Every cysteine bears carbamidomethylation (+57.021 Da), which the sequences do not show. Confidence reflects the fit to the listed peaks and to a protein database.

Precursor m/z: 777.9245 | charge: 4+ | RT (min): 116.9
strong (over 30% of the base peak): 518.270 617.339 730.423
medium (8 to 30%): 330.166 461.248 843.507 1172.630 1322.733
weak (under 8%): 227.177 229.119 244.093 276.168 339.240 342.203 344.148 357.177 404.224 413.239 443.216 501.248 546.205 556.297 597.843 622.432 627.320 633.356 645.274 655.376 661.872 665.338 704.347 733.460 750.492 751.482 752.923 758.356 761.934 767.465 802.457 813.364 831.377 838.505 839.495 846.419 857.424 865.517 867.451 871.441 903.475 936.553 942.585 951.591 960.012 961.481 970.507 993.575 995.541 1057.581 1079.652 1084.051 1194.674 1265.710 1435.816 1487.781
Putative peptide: SIEPLKVALQDAGLSVSDIDDVILVGGQTR
Confidence: confident
Competing matches: none
Modifications: none | Precursor error: -0.8 ppm | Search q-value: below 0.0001 | Protein match: Chaperone protein DnaK (dnaK, P0A6Z0) | Residues: 316-345 | Taxon: Escherichia coli | Measured neutral mass: 3107.669 Da | Order not fixed by the main ion series: S1-E3, P4-V7, S17-I19, T29-R30
Ions assigned:
IL internal	227.177
DI internal	229.119
QD internal	244.093
y2	276.168
b3	330.166
PLK internal	339.240
DID internal	344.148
LQD internal	357.177
y3	404.224
IDDV internal	443.216
y4	461.248
y5-NH3	501.248
y5	518.270
b11^2	597.843
y6	617.339
PLKVAL internal	622.432
b12^2	633.356
b13^2	661.872
y7	730.423
b15-H2O^2	752.923
b15^2	761.934
b7	767.465
b16-H2O^2	802.457
b8	838.505
y8	843.507
b18-H2O^2	903.475
y9	942.585
b9	951.591
b10	1079.652
b21^2	1084.051
y11	1172.630
b11	1194.674
b12	1265.710
b13	1322.733
b14	1435.816
y14	1487.781

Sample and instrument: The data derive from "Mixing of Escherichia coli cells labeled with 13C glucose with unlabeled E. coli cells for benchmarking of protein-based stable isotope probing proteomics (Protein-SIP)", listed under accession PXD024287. The sample was prepared from Escherichia coli. Experimental condition: strain: K-12; material: cell pellet; medium: M9 minimal medium with glucose. The enzyme used for digestion was trypsin. Acquisition details: instrument Q Exactive Plus, fragmentation HCD.